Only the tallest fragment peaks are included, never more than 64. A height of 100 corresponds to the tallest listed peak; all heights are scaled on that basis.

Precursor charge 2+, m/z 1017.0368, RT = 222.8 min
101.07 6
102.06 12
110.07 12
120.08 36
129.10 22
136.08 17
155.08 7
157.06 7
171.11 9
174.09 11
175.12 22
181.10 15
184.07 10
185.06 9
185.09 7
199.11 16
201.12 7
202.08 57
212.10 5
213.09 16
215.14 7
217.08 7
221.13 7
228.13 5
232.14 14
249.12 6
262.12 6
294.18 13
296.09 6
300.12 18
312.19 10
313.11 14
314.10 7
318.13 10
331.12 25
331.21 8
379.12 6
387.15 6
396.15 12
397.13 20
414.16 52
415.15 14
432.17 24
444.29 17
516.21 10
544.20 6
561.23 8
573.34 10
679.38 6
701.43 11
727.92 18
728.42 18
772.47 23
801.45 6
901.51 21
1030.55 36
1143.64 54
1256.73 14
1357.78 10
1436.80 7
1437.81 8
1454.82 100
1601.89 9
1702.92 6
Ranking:
1. NSETFPTILEEAKELVGR: highly likely
Mods: none | Elemental formula: C89H145N23O31 | Precursor error: +5.6 ppm | Bond coverage: 16 of 17 | Protein match: Protein diaphanous homolog 1 (DIAPH1, O60610) | Residues: 1253-1270 | Protein's organism: Homo sapiens | Measured neutral mass: 2032.059 Da | Residues whose order the peaks leave open: N1-S2
Ions assigned: 175.12 [y1], 232.14 [y2], 331.21 [y3], 444.29 [y4], 573.34 [y5], 701.43 [y6], 772.47 [y7], 901.51 [y8], 1030.55 [y9], 1143.64 [y10], 1256.73 [y11], 1357.78 [y12], 679.38 [y12^2+], 1454.82 [y13], 727.92 [y13^2+], 1601.89 [y14], 801.45 [y14^2+], 202.08 [b2], 331.12 [b3], 432.17 [b4], 1436.80 [y13-H2O], 184.07 [b2-H2O], 185.06 [b2-NH3], 313.11 [b3-H2O], 314.10 [b3-NH3], 414.16 [b4-H2O], 561.23 [b5-H2O], 174.09 [a2], 171.11 [int(PT-CO)], 181.10 [int(PT-H2O)], 199.11 [int(PT)], 215.14 [int(TI)], 217.08 [int(SE)], 221.13 [int(TF-CO)], 249.12 [int(TF)], 294.18 [int(PTI-H2O)], 300.12 [int(SET-H2O)], 312.19 [int(PTI)], 318.13 [int(SET)], 102.06 [immonium E], 120.08 [immonium F], 728.42 [y13^2+ 13C], 1437.81 [y13-H2O 13C]

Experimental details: The sample material stems from Homo sapiens. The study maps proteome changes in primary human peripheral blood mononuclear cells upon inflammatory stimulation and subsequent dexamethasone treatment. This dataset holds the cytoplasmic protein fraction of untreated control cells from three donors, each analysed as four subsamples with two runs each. The sample: material: peripheral blood mononuclear cells; treatment: untreated control; extract: cytoplasmic proteins; method: LC-MS/MS, Q Exactive. Proteolytic enzyme: trypsin. Fragmentation | HCD.